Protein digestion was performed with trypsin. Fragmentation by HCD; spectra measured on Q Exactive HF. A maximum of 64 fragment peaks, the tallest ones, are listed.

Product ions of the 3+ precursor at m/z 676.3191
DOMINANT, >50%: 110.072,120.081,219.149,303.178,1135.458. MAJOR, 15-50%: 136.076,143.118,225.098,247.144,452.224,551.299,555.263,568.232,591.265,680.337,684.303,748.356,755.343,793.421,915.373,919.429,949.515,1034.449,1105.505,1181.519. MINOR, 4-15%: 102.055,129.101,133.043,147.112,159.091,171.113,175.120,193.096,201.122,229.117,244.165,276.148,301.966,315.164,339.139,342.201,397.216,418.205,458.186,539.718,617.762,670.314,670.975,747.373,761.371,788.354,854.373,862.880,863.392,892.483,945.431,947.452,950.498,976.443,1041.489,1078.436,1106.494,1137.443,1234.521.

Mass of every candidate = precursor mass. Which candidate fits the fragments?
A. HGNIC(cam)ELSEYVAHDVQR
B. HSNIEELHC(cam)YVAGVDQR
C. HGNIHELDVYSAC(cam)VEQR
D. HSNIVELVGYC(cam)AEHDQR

Chosen: D (HSNIVELVGYC(cam)AEHDQR). b and y ions that find a matching peak: 4 for A, 9 for B, 5 for C and 27 for D.

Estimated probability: 99%
What each peak is: {"303.18": "y2", "110.07": "Imm-H", "1135.46": "y9", "136.08": "Imm-Y", "680.34": "b6", "225.10": "b2", "793.42": "b7", "915.37": "y7", "755.34": "y6", "555.26": "y4", "949.52": "b9", "452.22": "b4", "568.23": "y9++", "684.30": "y5", "551.30": "b5", "670.31": "p-H2O+++", "1078.44": "y8", "418.21": "y3", "892.48": "b8", "133.04": "Imm-C(cam)", "1234.52": "y10", "175.12": "y1", "397.22": "b7++", "458.19": "y7++", "342.20": "IVE internal", "339.14": "b3", "229.12": "VE internal", "945.43": "y16++", "539.72": "y8++", "201.12": "VE-CO internal", "102.06": "Imm-E", "862.88": "b15++", "276.15": "b5++", "315.16": "SNI internal", "854.37": "b15-NH3++", "617.76": "y10++", "788.35": "y13++"}
Apparently also in the isolation window: GIFDGDEEWRK, 2+, precursor 676.32. Ions: y1 147.11, b2 171.11, y5 747.37, y7 919.43, y8 1034.45, y9 1181.52